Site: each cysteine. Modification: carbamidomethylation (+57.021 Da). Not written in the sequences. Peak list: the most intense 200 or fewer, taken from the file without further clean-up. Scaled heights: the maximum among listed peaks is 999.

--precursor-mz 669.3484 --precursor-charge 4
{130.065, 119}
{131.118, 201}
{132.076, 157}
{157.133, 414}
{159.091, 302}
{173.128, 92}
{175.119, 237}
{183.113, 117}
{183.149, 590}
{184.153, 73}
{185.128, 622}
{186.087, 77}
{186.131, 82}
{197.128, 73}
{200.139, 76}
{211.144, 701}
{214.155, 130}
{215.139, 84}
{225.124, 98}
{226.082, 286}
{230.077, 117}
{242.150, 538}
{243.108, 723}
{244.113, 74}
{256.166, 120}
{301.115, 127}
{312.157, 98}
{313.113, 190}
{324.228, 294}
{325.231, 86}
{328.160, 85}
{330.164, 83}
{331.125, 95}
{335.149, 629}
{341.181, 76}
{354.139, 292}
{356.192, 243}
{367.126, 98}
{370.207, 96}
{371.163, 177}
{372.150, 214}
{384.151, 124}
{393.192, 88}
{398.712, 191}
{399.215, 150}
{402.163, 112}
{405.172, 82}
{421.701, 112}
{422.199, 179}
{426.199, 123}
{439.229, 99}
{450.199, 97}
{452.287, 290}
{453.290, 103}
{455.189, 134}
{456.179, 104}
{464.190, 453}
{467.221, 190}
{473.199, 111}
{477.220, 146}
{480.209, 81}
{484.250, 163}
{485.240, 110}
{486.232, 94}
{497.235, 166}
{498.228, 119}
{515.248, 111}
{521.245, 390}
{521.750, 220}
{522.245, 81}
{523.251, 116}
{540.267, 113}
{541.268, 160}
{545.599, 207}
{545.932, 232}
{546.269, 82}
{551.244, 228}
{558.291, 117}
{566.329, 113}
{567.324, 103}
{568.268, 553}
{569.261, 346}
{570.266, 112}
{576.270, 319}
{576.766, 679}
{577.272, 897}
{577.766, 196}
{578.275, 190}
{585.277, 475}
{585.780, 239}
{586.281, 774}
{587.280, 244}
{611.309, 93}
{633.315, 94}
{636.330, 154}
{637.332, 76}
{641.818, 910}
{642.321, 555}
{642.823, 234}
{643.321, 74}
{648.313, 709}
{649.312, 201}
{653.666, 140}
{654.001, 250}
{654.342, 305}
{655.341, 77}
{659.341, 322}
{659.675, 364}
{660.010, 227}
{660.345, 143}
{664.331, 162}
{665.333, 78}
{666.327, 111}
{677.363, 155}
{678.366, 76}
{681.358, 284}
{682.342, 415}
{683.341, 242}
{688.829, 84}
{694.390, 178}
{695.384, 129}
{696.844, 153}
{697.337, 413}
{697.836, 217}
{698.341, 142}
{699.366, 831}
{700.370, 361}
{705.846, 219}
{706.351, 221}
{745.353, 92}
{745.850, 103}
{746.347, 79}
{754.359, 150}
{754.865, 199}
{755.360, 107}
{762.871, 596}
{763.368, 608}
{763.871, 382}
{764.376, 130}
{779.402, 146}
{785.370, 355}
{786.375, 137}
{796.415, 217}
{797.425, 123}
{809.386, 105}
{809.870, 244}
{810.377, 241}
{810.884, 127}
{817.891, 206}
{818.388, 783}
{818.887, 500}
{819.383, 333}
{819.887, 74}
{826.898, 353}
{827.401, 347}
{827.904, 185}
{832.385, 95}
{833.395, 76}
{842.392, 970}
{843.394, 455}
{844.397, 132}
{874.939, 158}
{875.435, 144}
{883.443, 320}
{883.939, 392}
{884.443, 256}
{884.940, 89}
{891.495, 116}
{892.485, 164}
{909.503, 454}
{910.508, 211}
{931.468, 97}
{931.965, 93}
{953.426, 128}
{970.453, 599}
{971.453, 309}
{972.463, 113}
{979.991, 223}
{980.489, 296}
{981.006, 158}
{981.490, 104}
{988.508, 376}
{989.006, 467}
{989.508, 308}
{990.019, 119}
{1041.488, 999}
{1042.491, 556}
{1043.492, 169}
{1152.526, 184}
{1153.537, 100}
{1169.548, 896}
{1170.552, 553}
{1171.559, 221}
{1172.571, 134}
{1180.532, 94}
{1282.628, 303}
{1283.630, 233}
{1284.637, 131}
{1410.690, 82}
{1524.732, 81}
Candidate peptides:
1) IAANDTLPLLQNQIQAQGHAIECR (confidence 99%)
Modified residues: only the fixed ones; Formula: C113H188N36O37S; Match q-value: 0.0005; Protein: Biotin carboxylase (lpg1829, Q5ZUG9); Residues: 338-361; Species: Legionella pneumophila; Neutral mass: 2673.364 Da; Stretches of unproven order: I1-A2
Assignments:
m/z 175.119: y1
m/z 335.149: y2
m/z 464.190: y3
m/z 577.272: y4
m/z 648.313: y5
m/z 785.370: y6
m/z 393.192: y6^2+
m/z 842.392: y7
m/z 421.701: y7^2+
m/z 970.453: y8
m/z 1041.488: y9
m/z 521.245: y9^2+
m/z 1169.548: y10
m/z 585.277: y10^2+
m/z 1282.628: y11
m/z 641.818: y11^2+
m/z 1410.690: y12
m/z 705.846: y12^2+
m/z 1524.732: y13
m/z 762.871: y13^2+
m/z 826.898: y14^2+
m/z 883.443: y15^2+
m/z 988.508: y17^2+
m/z 659.341: y17^3+
m/z 185.128: b2
m/z 256.166: b3
m/z 370.207: b4
m/z 485.240: b5
m/z 586.281: b6
m/z 699.366: b7
m/z 796.415: b8
m/z 909.503: b9
m/z 953.426: y8-17
m/z 477.220: y8-17^2+
m/z 1152.526: y10-17
m/z 576.270: y10-18^2+
m/z 576.766: y10-17^2+
m/z 696.844: y12-18^2+
m/z 697.337: y12-17^2+
m/z 754.359: y13-17^2+
m/z 817.891: y14-18^2+
m/z 818.388: y14-17^2+
m/z 931.468: y16-17^2+
m/z 979.991: y17-17^2+
m/z 467.221: b5-18
m/z 568.268: b6-18
m/z 569.261: b6-17
m/z 681.358: b7-18
m/z 682.342: b7-17
m/z 891.495: b9-18
m/z 157.133: a2
m/z 558.291: a6
m/z 183.149: int LP-28
m/z 186.087: int AN
m/z 197.128: int TL-18
m/z 211.144: int LP
m/z 214.155: int LQ-28
m/z 215.139: int TL
m/z 230.077: int ND
m/z 242.150: int LQ
m/z 243.108: int QN
m/z 301.115: int AND
m/z 312.157: int DTL-18
m/z 313.113: int NDT-18
m/z 324.228: int LPL
m/z 328.160: int QAQ
m/z 330.164: int DTL
m/z 331.125: int NDT
m/z 356.192: int LQN
m/z 372.150: int AAND
m/z 402.163: int ANDT
m/z 452.287: int PLLQ
m/z 484.250: int LQNQ
m/z 566.329: int PLLQN
m/z 694.390: int PLLQNQ
m/z 184.153: int LP-28 iso1
m/z 186.131: b2 iso1
m/z 244.113: int QN iso1
m/z 325.231: int LPL iso1
m/z 453.290: int PLLQ iso1
m/z 521.750: y9^2+ iso1
m/z 570.266: b6-17 iso1
m/z 578.275: y4 iso1
m/z 585.780: y10^2+ iso1
m/z 587.280: b6 iso1
m/z 642.321: y11^2+ iso1
m/z 642.823: y11^2+ iso2
m/z 643.321: y11^2+ iso3
m/z 649.312: y5 iso1
m/z 659.675: y17^3+ iso1
m/z 660.010: y17^3+ iso2
m/z 660.345: y17^3+ iso3
m/z 683.341: b7-17 iso1
m/z 697.836: y12-17^2+ iso1
m/z 698.341: y12-17^2+ iso2
m/z 700.370: b7 iso1
m/z 706.351: y12^2+ iso1
m/z 754.865: y13-17^2+ iso1
m/z 755.360: y13-17^2+ iso2
m/z 763.368: y13^2+ iso1
m/z 763.871: y13^2+ iso2
m/z 764.376: y13^2+ iso3
m/z 786.375: y6 iso1
m/z 797.425: b8 iso1
m/z 818.887: y14-17^2+ iso1
m/z 819.383: y14-17^2+ iso2
m/z 819.887: y14-17^2+ iso3
m/z 827.401: y14^2+ iso1
m/z 827.904: y14^2+ iso2
m/z 843.394: y7 iso1
m/z 844.397: y7 iso2
m/z 883.939: y15^2+ iso1
m/z 884.443: y15^2+ iso2
m/z 884.940: y15^2+ iso3
m/z 910.508: b9 iso1
m/z 931.965: y16-17^2+ iso1
m/z 971.453: y8 iso1
m/z 972.463: y8 iso2
m/z 980.489: y17-17^2+ iso1
m/z 989.006: y17^2+ iso1
m/z 989.508: y17^2+ iso2
m/z 1042.491: y9 iso1
m/z 1043.492: y9 iso2
m/z 1153.537: y10-17 iso1
m/z 1170.552: y10 iso1
m/z 1171.559: y10 iso2
m/z 1172.571: y10 iso3
m/z 1283.630: y11 iso1
m/z 1284.637: y11 iso2

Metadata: The study's record names Legionella pneumophila subsp. pneumophila and Legionella pneumophila subsp. pneumophila str. Philadelphia 1. The sample: strain: Philadelphia 1 (ATCC 33152); extract: StrepXT affinity purification, SDS-PAGE gel band. The sample was digested using trypsin. Instrument = Orbitrap Exploris 240.